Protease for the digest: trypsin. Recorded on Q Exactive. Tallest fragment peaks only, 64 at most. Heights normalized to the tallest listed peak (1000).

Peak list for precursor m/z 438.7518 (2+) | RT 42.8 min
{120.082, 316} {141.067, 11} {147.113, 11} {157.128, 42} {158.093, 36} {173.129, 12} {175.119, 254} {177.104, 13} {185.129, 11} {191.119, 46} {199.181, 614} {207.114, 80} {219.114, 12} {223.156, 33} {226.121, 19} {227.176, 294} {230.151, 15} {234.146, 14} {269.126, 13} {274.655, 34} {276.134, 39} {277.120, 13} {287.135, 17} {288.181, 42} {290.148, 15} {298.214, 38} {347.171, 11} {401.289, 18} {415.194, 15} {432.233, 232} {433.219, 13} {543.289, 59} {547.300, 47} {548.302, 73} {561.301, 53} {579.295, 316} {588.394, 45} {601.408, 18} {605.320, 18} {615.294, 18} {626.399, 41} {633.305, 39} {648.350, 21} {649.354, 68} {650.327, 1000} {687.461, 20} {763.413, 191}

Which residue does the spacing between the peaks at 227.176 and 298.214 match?
The interval measures 71.038 and matches alanine (A), residue mass 71.037.

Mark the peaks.
120.082: F immonium
158.093: y1-17
175.119: y1
185.129: int LA
191.119: int AF-28
199.181: a2
219.114: int AF
227.176: b2
276.134: int AFG
287.135: y2-17
290.148: y5(2+)
298.214: b3
347.171: int AFGA
415.194: y4-17
579.295: y5
633.305: y6-17
650.327: y6
763.413: y7

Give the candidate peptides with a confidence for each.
{"LLAFGAER": "fairly confident, 95%"}

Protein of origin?
Cyclic nucleotide-binding protein (BruAb1_1980, Q57AQ0), residues 26 to 33.

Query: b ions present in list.
b2 and b3.